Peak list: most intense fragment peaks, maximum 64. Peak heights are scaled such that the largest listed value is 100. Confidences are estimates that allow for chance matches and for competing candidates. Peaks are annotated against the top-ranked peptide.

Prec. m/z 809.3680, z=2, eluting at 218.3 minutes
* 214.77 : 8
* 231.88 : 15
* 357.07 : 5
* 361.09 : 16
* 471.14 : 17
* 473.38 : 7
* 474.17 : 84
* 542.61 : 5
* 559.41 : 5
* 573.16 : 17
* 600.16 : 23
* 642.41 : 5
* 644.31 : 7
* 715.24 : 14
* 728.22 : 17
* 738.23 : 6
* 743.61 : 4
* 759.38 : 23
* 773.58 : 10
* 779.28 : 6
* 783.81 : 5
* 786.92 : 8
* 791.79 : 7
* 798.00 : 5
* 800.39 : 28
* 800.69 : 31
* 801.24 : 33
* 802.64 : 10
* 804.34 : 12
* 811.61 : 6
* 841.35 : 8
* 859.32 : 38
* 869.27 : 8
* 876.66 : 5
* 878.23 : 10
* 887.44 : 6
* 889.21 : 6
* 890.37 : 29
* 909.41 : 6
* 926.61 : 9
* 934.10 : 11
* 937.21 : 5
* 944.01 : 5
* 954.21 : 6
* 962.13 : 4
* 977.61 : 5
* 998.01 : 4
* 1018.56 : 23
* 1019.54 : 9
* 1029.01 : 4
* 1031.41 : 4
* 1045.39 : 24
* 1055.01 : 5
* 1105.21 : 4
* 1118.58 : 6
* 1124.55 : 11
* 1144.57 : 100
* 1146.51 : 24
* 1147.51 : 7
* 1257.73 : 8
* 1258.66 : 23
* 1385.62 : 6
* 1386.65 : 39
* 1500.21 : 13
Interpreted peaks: 231.88 = y2; 361.09 = y3; 471.14 = b4; 474.17 = y4; 573.16 = y5; 600.16 = b5; 644.31 = y6; 728.22 = b6; 759.38 = y7; 800.69 = precursor-H2O 2+; 801.24 = precursor-NH3 2+; 841.35 = b7-H2O; 859.32 = b7; 890.37 = y8; 1018.56 = y9; 1019.54 = y9 isotope; 1045.39 = b9; 1144.57 = b10; 1257.73 = b11; 1386.65 = b12
Call: EDIIEQMDAVLENV 0.99
Modified residues: none
Elemental formula: C68H112N16O27S
Calculated mass: 1616.7604 Da
Explained intensity: 61%
Cleavages seen: 9 of 13
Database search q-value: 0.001

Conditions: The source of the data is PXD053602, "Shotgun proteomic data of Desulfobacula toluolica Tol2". Sample from Desulfobacula toluolica Tol2. Sample conditions: strain: Tol2; material: cells. Enzyme: trypsin. Data acquired on Bruker Daltonics amaZon series. Expect fragment mass errors of up to 0.5 m/z.